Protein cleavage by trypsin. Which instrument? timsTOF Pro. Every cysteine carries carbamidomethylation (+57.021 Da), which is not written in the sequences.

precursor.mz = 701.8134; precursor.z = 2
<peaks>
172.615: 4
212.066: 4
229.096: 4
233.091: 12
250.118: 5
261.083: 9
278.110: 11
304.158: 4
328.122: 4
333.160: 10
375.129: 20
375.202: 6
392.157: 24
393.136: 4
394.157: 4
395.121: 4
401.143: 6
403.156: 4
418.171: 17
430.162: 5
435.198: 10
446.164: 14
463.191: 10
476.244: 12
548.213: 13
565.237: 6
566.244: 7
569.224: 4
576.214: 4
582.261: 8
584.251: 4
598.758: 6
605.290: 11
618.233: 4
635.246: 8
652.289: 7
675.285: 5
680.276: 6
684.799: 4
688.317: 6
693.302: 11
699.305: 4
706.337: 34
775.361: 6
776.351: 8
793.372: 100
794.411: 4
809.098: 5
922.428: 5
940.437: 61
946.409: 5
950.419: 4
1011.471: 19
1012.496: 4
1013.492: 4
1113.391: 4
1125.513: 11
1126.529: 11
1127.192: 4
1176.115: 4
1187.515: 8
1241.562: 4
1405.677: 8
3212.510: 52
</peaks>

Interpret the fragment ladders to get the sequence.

The 2+ precursor ion, m/z 701.8134, has neutral mass 1401.612 Da.

y ladder from the C-terminus, baseline water + proton = 19.018:
y2 304.158: +285.140 = a gap that may be E + R, or V + W (this step gives no order)
y3 375.202: +71.044 = A
y4 476.244: +101.042 = T
y5 605.290: +129.046 = E
y6 706.337: +101.047 = T
y7 793.372: +87.035 = S
y8 940.437: +147.065 = F
y9 1011.471: +71.034 = A
y10 1125.513: +114.042 = N
The gap from the last y ion to the whole peptide (MH+) is 277.11, which corresponds to a gap that may be N + Y (this step gives no order)

b series, read from the N-terminus, starting from a proton (1.007):
b2 278.110: +277.103 = a gap that may be N + Y (this step gives no order)
b3 392.157: +114.047 = N
b4 463.191: +71.034 = A

So far the sequence reads {277.103}NAFSTETA{285.140}, with masses in place of the unread parts.

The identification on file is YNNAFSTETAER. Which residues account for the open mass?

277.103 Da is YN, whose residues add up to 277.106.
285.140 Da is ER, whose residues add up to 285.144.
Its calculated mass is 1401.616 Da, and the precursor gives 1401.612.

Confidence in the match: high
Fragment ions: 304.158 [y2 +ER], 375.202 [y3 +A], 476.244 [y4 +T], 605.290 [y5 +E], 706.337 [y6 +T], 793.372 [y7 +S], 940.437 [y8 +F], 1011.471 [y9 +A], 1125.513 [y10 +N], 278.110 [b2 +YN], 392.157 [b3 +N], 463.191 [b4 +A], 688.317 [y6-H2O], 775.361 [y7-H2O], 776.351 [y7-NH3], 922.428 [y8-H2O], 261.083 [b2-NH3], 375.129 [b3-NH3], 446.164 [b4-NH3], 680.276 [b6-NH3], 250.118 [a2], 435.198 [a4], 693.302 [p-NH3++]